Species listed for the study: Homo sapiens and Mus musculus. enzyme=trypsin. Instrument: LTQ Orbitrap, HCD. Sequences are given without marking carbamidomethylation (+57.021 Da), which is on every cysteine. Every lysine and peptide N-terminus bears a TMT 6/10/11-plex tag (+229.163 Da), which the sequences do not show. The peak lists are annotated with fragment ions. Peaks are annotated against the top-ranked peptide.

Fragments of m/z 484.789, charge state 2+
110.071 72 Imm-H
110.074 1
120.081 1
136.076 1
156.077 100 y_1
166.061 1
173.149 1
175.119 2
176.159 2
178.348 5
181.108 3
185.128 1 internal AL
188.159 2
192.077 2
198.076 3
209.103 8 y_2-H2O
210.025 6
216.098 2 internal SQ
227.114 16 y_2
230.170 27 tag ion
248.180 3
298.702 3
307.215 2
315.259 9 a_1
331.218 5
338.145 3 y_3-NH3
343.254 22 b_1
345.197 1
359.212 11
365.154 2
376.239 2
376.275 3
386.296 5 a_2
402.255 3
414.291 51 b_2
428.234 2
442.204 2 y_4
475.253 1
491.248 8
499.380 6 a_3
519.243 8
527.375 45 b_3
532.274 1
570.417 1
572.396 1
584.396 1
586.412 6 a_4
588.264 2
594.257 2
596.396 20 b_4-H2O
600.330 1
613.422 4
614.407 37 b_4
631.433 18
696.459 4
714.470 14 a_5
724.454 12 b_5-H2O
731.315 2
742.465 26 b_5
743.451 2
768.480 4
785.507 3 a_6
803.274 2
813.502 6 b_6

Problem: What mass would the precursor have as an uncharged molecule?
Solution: The m/z less the proton mass (1.00728), all multiplied by 2, is 967.563 Da.

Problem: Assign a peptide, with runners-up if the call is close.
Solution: LALSQAH
Match probability: 98%